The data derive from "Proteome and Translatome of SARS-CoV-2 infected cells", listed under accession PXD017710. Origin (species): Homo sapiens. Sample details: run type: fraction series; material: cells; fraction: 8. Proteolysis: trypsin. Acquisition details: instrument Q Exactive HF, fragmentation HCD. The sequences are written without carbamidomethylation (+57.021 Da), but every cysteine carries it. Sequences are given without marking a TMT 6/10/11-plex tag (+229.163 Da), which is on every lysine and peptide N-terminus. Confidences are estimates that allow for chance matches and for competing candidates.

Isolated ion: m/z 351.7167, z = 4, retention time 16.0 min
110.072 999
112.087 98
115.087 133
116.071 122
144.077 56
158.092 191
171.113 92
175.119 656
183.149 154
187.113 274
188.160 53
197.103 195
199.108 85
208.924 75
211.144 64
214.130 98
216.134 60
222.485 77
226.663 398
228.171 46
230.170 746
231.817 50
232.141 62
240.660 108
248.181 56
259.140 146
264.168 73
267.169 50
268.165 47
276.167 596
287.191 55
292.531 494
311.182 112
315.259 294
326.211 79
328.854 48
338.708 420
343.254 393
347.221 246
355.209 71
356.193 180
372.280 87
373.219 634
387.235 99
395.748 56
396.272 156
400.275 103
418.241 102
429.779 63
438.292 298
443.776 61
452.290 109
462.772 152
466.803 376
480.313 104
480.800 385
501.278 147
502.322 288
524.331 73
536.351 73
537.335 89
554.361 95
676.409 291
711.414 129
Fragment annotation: y1 (175.119); y2 (276.167); y3 (373.219); y3^2+ (187.113); y5 (501.278); y7 (711.414); y9^2+ (462.772); b1 (343.254); b2 (480.313); b2^2+ (240.660); b3 (537.335); b4^2+ (347.221); b4^3+ (231.817); b5^2+ (395.748); b5^3+ (264.168); b6^2+ (452.290); b7^2+ (480.800); y1-17 (158.092); y2-17 (259.140); y3-18 (355.209); y3-17 (356.193); b4-17 (676.409); b4-17^2+ (338.708); b5-17^2+ (387.235); b6-17^2+ (443.776); a1 (315.259); internal LG (171.113); internal PL-28 (183.149); internal PT (199.108); internal PL (211.144); internal GR (214.130); internal PLG (268.165); internal GRP (311.182); imm. H (110.072); imm. R-17 (112.087); tag ion (230.170)
Interpretation: LHGRPLGAPTR (confidence 0.99)
Chemical formula: C59[13C]4H107N20[15N]O15; Mass error: +1.2 ppm; Share of listed intensity explained: 69%; Bonds covered: 10 of 10; Neutral mass: 1402.838 Da; Order taken from the database: none